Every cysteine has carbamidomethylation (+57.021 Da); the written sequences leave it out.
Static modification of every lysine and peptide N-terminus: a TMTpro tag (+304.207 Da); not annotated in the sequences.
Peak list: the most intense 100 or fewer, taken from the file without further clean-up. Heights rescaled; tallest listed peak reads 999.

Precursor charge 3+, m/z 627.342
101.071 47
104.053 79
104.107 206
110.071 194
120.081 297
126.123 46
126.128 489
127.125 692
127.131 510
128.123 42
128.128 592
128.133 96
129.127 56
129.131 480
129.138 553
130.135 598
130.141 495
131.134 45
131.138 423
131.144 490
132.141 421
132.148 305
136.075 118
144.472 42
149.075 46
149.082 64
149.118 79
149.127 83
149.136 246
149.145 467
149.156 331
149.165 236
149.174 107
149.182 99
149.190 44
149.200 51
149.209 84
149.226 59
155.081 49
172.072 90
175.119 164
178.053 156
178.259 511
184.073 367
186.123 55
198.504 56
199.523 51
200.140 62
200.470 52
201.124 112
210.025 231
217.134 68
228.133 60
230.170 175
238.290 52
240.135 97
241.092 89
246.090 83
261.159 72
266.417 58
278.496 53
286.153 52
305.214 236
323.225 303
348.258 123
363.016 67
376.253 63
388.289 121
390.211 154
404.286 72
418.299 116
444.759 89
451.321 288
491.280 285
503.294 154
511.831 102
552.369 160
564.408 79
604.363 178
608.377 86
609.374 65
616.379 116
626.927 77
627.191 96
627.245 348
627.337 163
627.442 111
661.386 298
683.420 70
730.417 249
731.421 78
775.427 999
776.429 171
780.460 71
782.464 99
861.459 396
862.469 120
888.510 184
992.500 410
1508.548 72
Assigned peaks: y1 = 175.12; y3 = 390.21; y4 = 503.29; y5 = 616.38; y6 = 730.42; y7 = 861.46; y8 = 992.50; b1 = 376.25; b2 = 491.28; b3 = 604.36; b4 = 661.39; b5 = 775.43; b6 = 888.51; y2-NH3 = 286.15; a1 = 348.26; parent+++ = 627.34; imm Q = 101.07; imm M = 104.05; tag ion = 305.21; reporter ion = 126.12; reporter ion = 126.13; reporter ion = 127.13; reporter ion = 127.13; reporter ion = 128.12; reporter ion = 128.13; reporter ion = 128.13; reporter ion = 129.13; reporter ion = 129.13; reporter ion = 129.14; reporter ion = 130.14; reporter ion = 130.14; reporter ion = 131.13; reporter ion = 131.14; reporter ion = 131.14; reporter ion = 132.14; reporter ion = 132.15; y6 13C = 731.42; b5 13C = 776.43; y7 13C = 862.47
Putative IDs:
#1 ADLGNIMMNLLSQR: 0.99
Monoisotopic mass: 1878.9980 Da
Species: Mus musculus

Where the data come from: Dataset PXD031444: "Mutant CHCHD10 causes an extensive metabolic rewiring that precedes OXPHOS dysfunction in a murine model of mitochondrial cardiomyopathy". organism=Mus musculus. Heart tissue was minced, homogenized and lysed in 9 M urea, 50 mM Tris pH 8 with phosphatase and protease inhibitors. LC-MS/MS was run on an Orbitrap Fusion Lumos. Experimental condition: material: heart. For digestion, trypsin was used. Measured on Orbitrap Fusion Lumos (HCD).